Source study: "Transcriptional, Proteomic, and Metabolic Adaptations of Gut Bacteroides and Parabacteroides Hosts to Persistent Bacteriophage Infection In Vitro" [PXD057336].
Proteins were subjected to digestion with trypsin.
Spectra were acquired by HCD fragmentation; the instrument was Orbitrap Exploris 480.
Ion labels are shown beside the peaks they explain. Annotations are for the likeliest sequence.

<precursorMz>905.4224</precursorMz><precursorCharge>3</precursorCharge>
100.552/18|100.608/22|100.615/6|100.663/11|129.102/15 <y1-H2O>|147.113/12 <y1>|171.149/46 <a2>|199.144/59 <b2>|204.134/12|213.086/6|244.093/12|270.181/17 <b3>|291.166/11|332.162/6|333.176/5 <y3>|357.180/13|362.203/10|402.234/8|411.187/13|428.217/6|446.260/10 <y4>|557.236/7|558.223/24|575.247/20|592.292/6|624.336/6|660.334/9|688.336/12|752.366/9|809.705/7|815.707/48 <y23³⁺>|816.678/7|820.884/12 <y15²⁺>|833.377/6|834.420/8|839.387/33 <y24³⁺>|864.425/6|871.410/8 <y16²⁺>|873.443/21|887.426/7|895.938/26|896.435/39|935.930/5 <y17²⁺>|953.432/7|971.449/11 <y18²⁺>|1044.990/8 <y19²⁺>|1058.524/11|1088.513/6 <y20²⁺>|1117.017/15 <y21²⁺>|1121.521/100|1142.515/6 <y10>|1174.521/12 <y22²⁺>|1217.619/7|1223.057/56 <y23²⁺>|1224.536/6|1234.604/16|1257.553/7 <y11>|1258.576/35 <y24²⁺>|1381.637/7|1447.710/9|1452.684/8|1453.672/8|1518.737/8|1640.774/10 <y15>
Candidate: VVAPDGSFAETPASKDSYETTDLGEK
Assignment confidence: 0.90
Alternatives: none close
Mods: none
Mass error: -5.6 ppm
Intensity explained: 44%
Measured neutral mass: 2713.245 Da
Probable second peptide in the scan: QDIAM[+15.9949]LPAGNDYSQAAK, charge 2, m/z 904.93; its peaks: b2 244.093; b5 575.247; b6 688.336; y9 953.432; y11 1121.521; y12 1234.604; y13 1381.637; y14 1452.684